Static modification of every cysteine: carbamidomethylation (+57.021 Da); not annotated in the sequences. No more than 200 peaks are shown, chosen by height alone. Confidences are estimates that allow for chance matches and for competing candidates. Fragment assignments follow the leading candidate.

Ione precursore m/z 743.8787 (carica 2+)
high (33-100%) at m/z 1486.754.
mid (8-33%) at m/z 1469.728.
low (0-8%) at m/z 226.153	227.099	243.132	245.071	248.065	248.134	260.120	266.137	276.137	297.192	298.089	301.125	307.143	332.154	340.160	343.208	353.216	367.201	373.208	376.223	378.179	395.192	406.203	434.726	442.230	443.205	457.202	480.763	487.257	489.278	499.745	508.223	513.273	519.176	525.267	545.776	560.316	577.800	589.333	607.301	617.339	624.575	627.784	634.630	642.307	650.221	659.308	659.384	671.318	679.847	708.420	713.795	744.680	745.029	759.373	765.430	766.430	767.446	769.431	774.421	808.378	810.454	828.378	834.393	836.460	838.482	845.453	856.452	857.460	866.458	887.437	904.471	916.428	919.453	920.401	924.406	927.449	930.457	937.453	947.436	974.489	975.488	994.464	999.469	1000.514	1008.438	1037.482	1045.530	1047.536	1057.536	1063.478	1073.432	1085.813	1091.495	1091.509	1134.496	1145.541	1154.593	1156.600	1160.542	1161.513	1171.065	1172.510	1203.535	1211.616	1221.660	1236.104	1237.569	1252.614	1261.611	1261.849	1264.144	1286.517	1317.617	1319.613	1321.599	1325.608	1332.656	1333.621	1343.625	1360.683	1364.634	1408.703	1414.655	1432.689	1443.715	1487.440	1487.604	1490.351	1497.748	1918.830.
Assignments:
226.153 → b2
442.230 → b4
489.278 → y4
499.745 → b10 2+
513.273 → b5
560.316 → y5
642.307 → b6
659.384 → y6
774.421 → y7
828.378 → b8
845.453 → y8
927.449 → b9
974.489 → y9
1045.530 → y10
1160.542 → y11
1261.611 → y12
1332.656 → y13
1486.754 → prec
Ranked matches:
- (+26)-KATDAEADVASLNR (prob. 0.25)
Neutral mass: 1485.743 Da

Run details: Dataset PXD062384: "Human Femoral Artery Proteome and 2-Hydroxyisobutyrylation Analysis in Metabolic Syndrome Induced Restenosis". In terms of species, the sample is from Homo sapiens. The digest was prepared with trypsin. The experiment used timsTOF Pro as its mass spectrometer. Where isotope peaks gave a fragment's charge, it was converted to its singly charged m/z.